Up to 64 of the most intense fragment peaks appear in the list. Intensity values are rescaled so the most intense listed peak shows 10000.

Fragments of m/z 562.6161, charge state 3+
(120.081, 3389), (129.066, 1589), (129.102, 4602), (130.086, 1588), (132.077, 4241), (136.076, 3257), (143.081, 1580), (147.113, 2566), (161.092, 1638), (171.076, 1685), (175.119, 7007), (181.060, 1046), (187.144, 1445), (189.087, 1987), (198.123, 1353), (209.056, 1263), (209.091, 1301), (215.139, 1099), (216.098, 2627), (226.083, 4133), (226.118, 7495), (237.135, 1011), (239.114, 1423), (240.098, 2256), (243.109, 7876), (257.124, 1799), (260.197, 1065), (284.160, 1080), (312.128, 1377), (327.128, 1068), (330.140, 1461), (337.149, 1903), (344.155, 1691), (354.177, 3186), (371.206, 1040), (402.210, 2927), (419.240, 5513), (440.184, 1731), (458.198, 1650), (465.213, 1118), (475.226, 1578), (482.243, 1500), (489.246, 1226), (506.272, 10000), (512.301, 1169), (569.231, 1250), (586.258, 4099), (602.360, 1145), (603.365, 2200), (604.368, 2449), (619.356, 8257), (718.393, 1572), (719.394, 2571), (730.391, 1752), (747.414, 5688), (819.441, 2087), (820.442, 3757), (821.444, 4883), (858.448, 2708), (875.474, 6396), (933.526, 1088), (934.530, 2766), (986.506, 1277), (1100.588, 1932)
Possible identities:
1. NQSQQPQQQLSPFR - very high, 99%
Modifications: none
Chemical formula: C71H112N24O24
Intensity explained: 58%
Cleavages seen: 10 of 13
Protein match: Protein SSD1 (SSD1, P24276)
Location: 276-289
Protein's organism: Saccharomyces cerevisiae
Neutral mass: 1684.826 Da
What each peak is:
| m/z | ion |
|---|---|
| 506.272 | y(4) |
| 619.356 | y(5) |
| 243.109 | b(2) |
| 226.118 | int(QP) |
| 175.119 | y(1) |
| 875.474 | y(7) |
| 747.414 | y(6) |
| 419.240 | y(3) |
| 226.083 | b(2)-NH3 |
| 586.258 | b(5) |
| 120.081 | immonium F |
| 354.177 | int(QQP) |
| 402.210 | y(3)-NH3 |
| 858.448 | y(7)-NH3 |
| 216.098 | int(QS) |
| 1100.588 | y(9) |
| 257.124 | int(QQ) |
| 730.391 | y(6)-NH3 |
| 440.184 | b(4)-H2O |
| 344.155 | int(QSQ) |
| 458.198 | b(4) |
| 330.140 | b(3) |
| 312.128 | b(3)-H2O |
| 198.123 | int(QP-CO) |
| 986.506 | y(8)-NH3 |
| 569.231 | b(5)-NH3 |
| 489.246 | y(4)-NH3 |

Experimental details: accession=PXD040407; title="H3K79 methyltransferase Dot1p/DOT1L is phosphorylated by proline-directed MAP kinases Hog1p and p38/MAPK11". The sample derives from Saccharomyces cerevisiae. The study maps sites on the H3K79 methyltransferase Dot1p that are phosphorylated by the MAP kinase Hog1p, using in vitro kinase assays with dead-kinase controls (Hog1p-K52R, Hog1p-D144A) to rule out co-purified kinases. This entry holds one run: Dot1p purified from a yeast hog1 slt2 double-knockout strain. Recorded for this sample: material: purified Dot1p protein (gel band). Protein digestion was performed with trypsin. Instrument for these spectra: Q Exactive HF.